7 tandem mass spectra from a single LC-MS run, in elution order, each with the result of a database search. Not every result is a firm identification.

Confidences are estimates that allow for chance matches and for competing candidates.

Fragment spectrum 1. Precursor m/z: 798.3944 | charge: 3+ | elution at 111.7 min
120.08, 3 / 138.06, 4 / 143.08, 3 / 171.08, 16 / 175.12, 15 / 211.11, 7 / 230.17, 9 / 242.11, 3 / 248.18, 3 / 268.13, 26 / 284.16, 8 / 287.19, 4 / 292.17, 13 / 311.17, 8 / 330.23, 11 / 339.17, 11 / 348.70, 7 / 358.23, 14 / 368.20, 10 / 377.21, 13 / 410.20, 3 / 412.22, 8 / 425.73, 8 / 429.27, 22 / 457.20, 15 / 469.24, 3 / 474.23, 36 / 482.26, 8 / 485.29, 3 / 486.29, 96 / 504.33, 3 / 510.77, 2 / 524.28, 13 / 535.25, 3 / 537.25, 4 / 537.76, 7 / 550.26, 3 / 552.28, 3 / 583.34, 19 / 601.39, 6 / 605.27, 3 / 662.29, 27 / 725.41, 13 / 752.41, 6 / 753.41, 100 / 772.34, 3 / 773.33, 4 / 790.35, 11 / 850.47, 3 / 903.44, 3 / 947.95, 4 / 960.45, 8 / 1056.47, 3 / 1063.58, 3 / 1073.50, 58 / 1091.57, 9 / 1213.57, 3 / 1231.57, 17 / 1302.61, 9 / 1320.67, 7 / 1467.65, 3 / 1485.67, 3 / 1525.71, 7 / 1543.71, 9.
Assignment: [TMT6plex]-GAAGPP[Oxidation]GPP[Oxidation]GAAGTP[Oxidation]GLQGMP[Oxidation]GER
Estimated confidence: 75%
Not ruled out: another sequence or form, probability 25%
Fragment ions:
- b(7), 753.41
- b(4), 486.29
- y(10), 1073.50
- y(4), 474.23
- y(6), 662.29
- int(GPP[Oxidation]), 268.13
- b(3), 429.27
- b(5), 583.34
- y(12), 1231.57
- int(P[Oxidation]G), 171.08
- y(4)-NH3, 457.20
- y(1), 175.12
- b(2), 358.23
- a(7), 725.41
- y(7), 790.35
- a(2), 330.23
- int(AGPP[Oxidation]), 339.17
- b(11), 1091.57
- cleaved tag, 230.17
- y(13), 1302.61
- y(16), 1543.71
- int(P[Oxidation]GL), 284.16
- y(9), 960.45
- int(P[Oxidation]GLQ), 412.22
- y(16)-H2O, 1525.71
- int(PP[Oxidation]), 211.11
- b(14), 1320.67
- y(7)-NH3, 773.33
- y(10)++, 537.25
- b(1), 287.19
- a(11), 1063.58
- y(10)-NH3, 1056.47
- y(7)-H2O, 772.34
- int(P[Oxidation]GA), 242.11
- y(8), 903.44
- int(PP[Oxidation]GPP[Oxidation]G), 535.25
- int(PP[Oxidation]GAA), 410.20
- int(P[Oxidation]GLQG), 469.24
- y(5), 605.27
- int(AA), 143.08
- b(8), 850.47
- y(12)-H2O, 1213.57

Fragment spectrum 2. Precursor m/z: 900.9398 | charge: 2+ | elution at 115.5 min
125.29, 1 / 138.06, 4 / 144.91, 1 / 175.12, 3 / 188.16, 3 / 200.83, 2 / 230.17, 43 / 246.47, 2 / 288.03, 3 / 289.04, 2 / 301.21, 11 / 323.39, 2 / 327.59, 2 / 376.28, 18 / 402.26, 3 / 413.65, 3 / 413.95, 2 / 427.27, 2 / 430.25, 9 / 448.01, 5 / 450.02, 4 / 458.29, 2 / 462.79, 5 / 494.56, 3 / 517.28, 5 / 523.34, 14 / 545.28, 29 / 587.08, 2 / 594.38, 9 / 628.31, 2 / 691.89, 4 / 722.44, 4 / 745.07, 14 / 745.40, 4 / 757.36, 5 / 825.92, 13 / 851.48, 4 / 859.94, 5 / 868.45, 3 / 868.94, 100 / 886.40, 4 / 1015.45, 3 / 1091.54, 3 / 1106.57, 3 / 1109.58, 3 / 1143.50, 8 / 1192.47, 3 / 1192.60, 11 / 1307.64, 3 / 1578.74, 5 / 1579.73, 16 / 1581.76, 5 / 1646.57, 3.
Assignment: [TMT6plex]-AEDM[Oxidation]EEEQAFK[TMT6plex]
Estimated confidence: 99%
Calculated monoisotopic mass: 1799.8653 Da | Precursor mass error: -0.2 ppm | Residues the ladder does not order: M4-E6
Fragment ions:
- p-CH4SO++, 868.94
- cleaved tag, 230.17
- b(3), 545.28
- y(1), 376.28
- y(2), 523.34
- y(8)-CH4SO, 1192.60
- b(1), 301.21
- b(2), 430.25
- y(3), 594.38
- b(8)-CH4SO, 1143.50
- b(5)-CH4SO, 757.36
- a(3), 517.28
- b(6)-CH4SO, 886.40
- y(5), 851.48
- y(4), 722.44
- a(2), 402.26
- b(7)-CH4SO, 1015.45
- y(9)-CH4SO, 1307.64
- b(4)-CH4SO, 628.31

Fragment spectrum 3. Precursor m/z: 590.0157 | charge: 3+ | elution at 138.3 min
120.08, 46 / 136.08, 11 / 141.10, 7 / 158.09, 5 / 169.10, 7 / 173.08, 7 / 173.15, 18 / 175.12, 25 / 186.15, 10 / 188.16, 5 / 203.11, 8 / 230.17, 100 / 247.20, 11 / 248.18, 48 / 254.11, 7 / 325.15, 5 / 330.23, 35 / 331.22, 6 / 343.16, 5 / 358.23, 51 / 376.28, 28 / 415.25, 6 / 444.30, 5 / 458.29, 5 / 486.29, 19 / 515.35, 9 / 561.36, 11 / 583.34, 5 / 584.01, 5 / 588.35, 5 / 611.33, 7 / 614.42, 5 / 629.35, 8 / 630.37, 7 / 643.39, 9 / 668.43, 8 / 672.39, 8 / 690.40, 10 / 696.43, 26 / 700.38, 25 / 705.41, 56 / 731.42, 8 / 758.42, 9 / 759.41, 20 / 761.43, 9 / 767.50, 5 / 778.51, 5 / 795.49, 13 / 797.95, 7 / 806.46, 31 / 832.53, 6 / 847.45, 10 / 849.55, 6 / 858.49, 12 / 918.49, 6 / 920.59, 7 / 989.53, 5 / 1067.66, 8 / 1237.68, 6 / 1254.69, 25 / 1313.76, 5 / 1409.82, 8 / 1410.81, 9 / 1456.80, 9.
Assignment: [TMT6plex]-QPSSAFAAFVK[TMT6plex]R at M+1
Estimated confidence: 99%
Calculated monoisotopic mass: 1766.0245 Da | Residues the ladder does not order: P2-S4, F9-K11
Fragment ions:
- cleaved tag, 230.17
- y(11)++, 705.41
- b(1), 358.23
- imm F, 120.08
- a(1), 330.23
- b(5), 700.38
- y(1), 175.12
- b(6), 847.45
- y(11) iso1, 1410.81
- y(2)-NH3, 515.35
- y(11), 1409.82
- y(7), 1067.66
- b(4), 629.35
- a(5), 672.39
- b(4)-H2O, 611.33
- y(6), 920.59
- y(5), 849.55
- b(7), 918.49
- y(5)-NH3, 832.53
- y(1)-NH3, 158.09
- y(3)-NH3, 614.42
- int(PSSA), 343.16
- p-NH3+++, 584.01
- y(4), 778.51
- b(8), 989.53

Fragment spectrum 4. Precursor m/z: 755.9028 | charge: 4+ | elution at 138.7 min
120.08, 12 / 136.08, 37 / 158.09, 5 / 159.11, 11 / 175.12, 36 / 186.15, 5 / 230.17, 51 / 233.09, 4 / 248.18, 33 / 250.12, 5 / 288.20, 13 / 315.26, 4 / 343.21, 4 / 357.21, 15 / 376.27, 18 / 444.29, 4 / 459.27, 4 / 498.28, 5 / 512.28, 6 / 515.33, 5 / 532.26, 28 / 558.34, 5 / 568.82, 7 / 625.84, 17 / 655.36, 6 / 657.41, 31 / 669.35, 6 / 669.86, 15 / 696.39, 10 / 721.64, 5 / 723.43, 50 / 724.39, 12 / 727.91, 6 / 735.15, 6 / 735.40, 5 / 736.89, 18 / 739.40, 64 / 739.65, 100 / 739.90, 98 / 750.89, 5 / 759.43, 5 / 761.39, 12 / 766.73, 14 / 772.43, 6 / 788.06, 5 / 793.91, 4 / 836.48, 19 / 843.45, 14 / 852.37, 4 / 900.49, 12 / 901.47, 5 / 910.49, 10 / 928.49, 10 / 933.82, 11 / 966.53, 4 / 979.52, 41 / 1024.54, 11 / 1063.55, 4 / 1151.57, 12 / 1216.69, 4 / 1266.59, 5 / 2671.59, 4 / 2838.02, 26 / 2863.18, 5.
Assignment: [TMT6plex]-TRPEFYLNSYM[Oxidation]NK[TMT6plex]QDVVNAVR at M+2
Estimated confidence: 95%
Calculated monoisotopic mass: 3017.5799 Da | Residues the ladder does not order: T1-E4, F5-Y6, M11-K13, N18-V20
Fragment ions:
- p-CH4SO++++ iso1, 739.65
- p-CH4SO++++ iso2, 739.90
- p-CH4SO++++, 739.40
- cleaved tag, 230.17
- imm Y, 136.08
- y(1), 175.12
- y(6), 657.41
- b(8)++, 625.84
- b(9)++ iso1, 669.86
- b(4)++, 357.21
- b(5)-NH3, 843.45
- y(8), 900.49
- imm F, 120.08
- b(4)-NH3, 696.39
- b(7)++, 568.82
- b(6)++, 512.28
- b(9)++, 669.35
- y(7), 772.43
- y(1)-NH3, 158.09
- y(5), 558.34
- b(10)++, 750.89
- b(15)+++, 788.06
- y(4), 459.27

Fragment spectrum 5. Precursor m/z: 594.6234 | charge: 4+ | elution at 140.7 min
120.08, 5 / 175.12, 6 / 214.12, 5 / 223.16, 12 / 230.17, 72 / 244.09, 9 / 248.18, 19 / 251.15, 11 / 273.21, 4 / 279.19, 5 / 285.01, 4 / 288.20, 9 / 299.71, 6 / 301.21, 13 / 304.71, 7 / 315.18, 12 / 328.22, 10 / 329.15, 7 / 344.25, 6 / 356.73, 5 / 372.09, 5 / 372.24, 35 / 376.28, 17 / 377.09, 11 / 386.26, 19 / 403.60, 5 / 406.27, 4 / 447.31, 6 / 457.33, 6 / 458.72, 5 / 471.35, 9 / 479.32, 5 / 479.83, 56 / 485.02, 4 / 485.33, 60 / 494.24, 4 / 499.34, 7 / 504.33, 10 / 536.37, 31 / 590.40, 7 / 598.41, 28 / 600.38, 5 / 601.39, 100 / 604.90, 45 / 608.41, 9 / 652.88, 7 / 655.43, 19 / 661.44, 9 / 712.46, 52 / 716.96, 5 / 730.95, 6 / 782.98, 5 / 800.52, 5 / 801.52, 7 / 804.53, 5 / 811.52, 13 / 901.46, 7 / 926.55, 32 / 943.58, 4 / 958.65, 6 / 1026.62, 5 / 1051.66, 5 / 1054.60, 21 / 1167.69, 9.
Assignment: [TMT6plex]-AAILGGVDQIHIK[TMT6plex]PGAK[TMT6plex]
Estimated confidence: 99%
Calculated monoisotopic mass: 2374.4669 Da | Precursor mass error: -1.0 ppm | Residues the ladder does not order: none
Fragment ions:
- y(4), 601.39
- cleaved tag, 230.17
- b(3), 485.33
- y(5)++, 479.83
- b(6), 712.46
- y(7)++, 604.90
- b(2), 372.24
- b(8), 926.55
- y(6)++, 536.37
- b(4), 598.41
- b(9), 1054.60
- b(5), 655.43
- y(1), 376.28
- b(7), 811.52
- b(1), 301.21
- int(IH-CO), 223.16
- int(IH), 251.15
- y(3), 504.33
- b(10), 1167.69
- int(HIK[TMT6plex]), 608.41
- int(DQ), 244.09
- int(IK[TMT6plex]), 471.35
- y(8)++, 661.44
- int(GGVD), 329.15
- b(11)++, 652.88
- y(5), 958.65
- a(3), 457.33
- y(2), 447.31
- a(2), 344.25
- y(10)++, 782.98
- y(9)-NH3++, 716.96
- y(7)+++, 403.60
- a(9), 1026.62
- int(GGV), 214.12
- int(DQIH), 494.24
- a(1), 273.21

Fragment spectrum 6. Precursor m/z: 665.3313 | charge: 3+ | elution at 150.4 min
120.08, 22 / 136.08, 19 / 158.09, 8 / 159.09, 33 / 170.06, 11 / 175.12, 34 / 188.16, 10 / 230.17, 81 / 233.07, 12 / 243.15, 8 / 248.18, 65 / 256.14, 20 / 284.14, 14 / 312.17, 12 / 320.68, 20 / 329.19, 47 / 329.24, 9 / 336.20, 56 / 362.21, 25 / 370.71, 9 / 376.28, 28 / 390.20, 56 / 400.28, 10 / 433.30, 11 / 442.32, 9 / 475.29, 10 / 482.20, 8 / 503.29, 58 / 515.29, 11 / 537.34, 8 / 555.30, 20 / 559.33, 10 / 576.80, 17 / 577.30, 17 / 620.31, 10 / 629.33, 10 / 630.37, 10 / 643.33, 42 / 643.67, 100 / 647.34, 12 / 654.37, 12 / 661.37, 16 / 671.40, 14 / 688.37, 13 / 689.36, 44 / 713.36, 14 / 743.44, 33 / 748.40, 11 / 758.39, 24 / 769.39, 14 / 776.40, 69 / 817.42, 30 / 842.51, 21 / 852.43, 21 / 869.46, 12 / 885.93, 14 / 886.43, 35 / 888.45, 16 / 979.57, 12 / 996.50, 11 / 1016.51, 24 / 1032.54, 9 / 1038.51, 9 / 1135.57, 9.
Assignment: [TMT6plex]-C[Carbamidomethyl]LWSPWM[Oxidation]DVSRPGR at M+2
Estimated confidence: 70%
Not ruled out: [TMT6plex]-C[Carbamidomethyl]LWSP[Oxidation]WMDVSRPGR at M+2, probability 20%; [TMT6plex]-C[Carbamidomethyl]LWSPW[Oxidation]MDVSRPGR at M+2, probability 10%
The fragments leave the site open.
Fragment ions for the first candidate:
- p-CH4SO+++ iso1, 643.67
- cleaved tag, 230.17
- b(4), 776.40
- b(2), 503.29
- y(6)++, 336.20
- b(1), 390.20
- y(3), 329.19
- b(3), 689.36
- p-CH4SO+++, 643.33
- y(1), 175.12
- imm W, 159.09
- a(1), 362.21
- b(4)-H2O, 758.39
- y(5)-NH3, 555.30
- a(3), 661.37
- y(6), 671.40
- y(7)-NH3, 769.39
- y(3)-NH3, 312.17
- y(6)-NH3, 654.37
- y(8)-CH4SO, 869.46
- a(4), 748.40
- p++, 996.50
- a(2), 475.29
- y(4)++, 243.15
- y(1)-NH3, 158.09

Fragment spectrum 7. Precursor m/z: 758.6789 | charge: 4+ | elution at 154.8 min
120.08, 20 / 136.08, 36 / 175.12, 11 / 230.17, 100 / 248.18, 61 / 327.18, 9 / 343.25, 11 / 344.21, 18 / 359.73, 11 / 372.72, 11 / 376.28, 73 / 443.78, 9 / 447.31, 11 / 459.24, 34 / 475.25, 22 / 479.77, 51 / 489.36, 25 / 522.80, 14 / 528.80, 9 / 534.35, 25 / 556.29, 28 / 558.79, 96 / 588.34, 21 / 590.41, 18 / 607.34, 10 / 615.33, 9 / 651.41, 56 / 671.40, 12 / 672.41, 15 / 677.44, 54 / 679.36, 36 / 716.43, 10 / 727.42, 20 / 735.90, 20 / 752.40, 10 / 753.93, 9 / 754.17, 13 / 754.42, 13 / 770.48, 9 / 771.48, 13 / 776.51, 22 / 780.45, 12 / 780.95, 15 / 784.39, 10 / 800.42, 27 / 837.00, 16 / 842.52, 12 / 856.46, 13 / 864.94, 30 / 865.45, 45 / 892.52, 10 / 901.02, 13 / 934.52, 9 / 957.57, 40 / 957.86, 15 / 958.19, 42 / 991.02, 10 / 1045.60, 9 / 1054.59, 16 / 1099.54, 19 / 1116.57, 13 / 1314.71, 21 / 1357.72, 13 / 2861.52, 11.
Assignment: [TMT6plex]-NMIREQDLQLEELRQQVSTLK[TMT6plex] at M+2
Estimated confidence: 99%
Calculated monoisotopic mass: 3028.6745 Da | Residues the ladder does not order: E5-D7, L13-Q16
Fragment ions:
- cleaved tag, 230.17
- b(7)++, 558.79
- y(1), 376.28
- y(9)++, 651.41
- y(4), 677.44
- b(12)++ iso1, 865.45
- y(14)++, 957.57
- b(9)++, 679.36
- b(12)++, 864.94
- b(11)++, 800.42
- y(2), 489.36
- b(2), 475.25
- y(5), 776.51
- b(3), 588.34
- b(4)-NH3, 727.42
- b(10)++, 735.90
- b(7)-NH3, 1099.54
- b(1), 344.21
- y(3), 590.41
- y(12)++, 837.00
- y(11)++ iso1, 780.95
- p-NH3++++ iso2, 754.42
- b(5)-NH3, 856.46
- y(13)++, 901.02
- b(9), 1357.72
- b(7), 1116.57
- p-NH3++++ iso1, 754.17
- y(11)++, 780.45
- b(4)++, 372.72
- b(14)-NH3++, 991.02
- y(13)-NH3++, 892.52
- y(6)-H2O++, 443.78
- p-NH3++++, 753.93
- b(8)++, 615.33

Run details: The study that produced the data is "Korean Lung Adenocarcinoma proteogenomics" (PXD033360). organism=Homo sapiens. Conditions of this sample: material: lung tissue; clinical group: never-smoker lung adenocarcinoma without EGFR or ALK alteration; extract: tryptic peptides, high-pH reversed-phase fraction, global proteome; fraction: 24. Proteins were proteolysed with trypsin. How were the spectra acquired? On Q Exactive, using HCD.